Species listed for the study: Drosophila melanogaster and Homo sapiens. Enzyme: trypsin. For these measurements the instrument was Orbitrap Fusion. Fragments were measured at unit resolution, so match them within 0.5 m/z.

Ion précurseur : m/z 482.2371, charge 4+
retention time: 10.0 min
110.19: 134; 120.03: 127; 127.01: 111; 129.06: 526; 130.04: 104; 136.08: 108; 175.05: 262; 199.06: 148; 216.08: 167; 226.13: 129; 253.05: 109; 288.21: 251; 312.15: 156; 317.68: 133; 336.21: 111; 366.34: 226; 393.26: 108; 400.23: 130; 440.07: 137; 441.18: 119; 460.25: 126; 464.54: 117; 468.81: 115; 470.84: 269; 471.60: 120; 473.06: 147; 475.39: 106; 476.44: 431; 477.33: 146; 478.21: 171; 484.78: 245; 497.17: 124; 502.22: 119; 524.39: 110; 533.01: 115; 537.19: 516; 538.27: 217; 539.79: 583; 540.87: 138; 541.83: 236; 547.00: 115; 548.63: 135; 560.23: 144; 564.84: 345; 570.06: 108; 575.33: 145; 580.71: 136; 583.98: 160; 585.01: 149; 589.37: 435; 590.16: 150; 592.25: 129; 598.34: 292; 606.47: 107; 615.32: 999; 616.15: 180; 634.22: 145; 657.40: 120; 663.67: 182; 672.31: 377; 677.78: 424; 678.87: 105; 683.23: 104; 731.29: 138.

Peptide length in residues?
Residue count: 16.

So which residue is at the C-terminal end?
Arginine, R.

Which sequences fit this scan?
QSHYNTIHDVPPPQHR
Confidence: probable, 90%

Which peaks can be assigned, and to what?
175.05 (y(1)), 312.15 (y(2)), 440.07 (y(3)), 537.19 (y(4)), 634.22 (y(5)), 541.83 (y(9)++), 216.08 (b(2)), 548.63 (b(9)++), 199.06 (b(2)-NH3), 539.79 (b(9)-H2O++), 589.37 (b(10)-H2O++ or y(10)-H2O++), 598.34 (y(10)++ or b(10)++), 731.29 (y(6) or b(6)), 110.19 (immonium H), 136.08 (immonium Y), 538.27 (y(4) 13C)

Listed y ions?
y1, y2, y3, y4, y5 and y9.